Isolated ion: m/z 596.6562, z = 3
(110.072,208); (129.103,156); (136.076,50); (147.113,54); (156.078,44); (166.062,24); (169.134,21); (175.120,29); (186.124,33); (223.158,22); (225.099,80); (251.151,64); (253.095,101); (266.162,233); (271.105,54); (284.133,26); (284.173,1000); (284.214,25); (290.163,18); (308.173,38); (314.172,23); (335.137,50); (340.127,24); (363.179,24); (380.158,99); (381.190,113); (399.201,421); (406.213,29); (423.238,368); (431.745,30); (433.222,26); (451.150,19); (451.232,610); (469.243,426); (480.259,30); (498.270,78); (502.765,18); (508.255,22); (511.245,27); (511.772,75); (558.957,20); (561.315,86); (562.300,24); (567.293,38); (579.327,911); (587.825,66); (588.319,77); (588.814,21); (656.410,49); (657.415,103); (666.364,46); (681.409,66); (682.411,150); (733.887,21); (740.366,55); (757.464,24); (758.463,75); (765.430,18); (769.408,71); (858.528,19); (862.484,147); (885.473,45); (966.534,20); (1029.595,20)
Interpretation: LHASSGTSGKPVVAGYTR
Reliability: 0.90
Formula: C77H126N24O25
Backbone bonds with an ion: 8 of 17
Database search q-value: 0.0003
Observed mass: 1786.947 Da
Order not fixed by the main ion series: S4-K10, A14-T17
Explained peaks:
- 110.072: imm(H)
- 136.076: imm(Y)
- 175.120: y(1)
- 223.158: a(2)
- 251.151: b(2)
- 431.745: y(8)^2
- 558.957: y(17)^3
- 567.293: y(5)
- 666.364: y(6)
- 733.887: y(15)^2
- 765.430: y(7)
- 769.408: y(16)^2
- 862.484: y(8)
- 1029.595: y(10)-18

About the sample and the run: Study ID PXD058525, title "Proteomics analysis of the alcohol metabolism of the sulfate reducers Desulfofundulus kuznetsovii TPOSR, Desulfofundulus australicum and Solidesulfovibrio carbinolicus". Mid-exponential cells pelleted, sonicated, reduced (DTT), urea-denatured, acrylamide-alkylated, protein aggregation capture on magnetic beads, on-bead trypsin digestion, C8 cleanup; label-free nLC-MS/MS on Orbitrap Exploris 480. The sample: material: cells; genotype: wild type; treatment: electron donor: ethanol; dose: 20 mM; medium: sulfate basal medium with cobalt and vitamin B12; time: mid-exponential phase. Digestion protease: trypsin. Spectra were acquired by HCD fragmentation; the instrument was Orbitrap Exploris 480.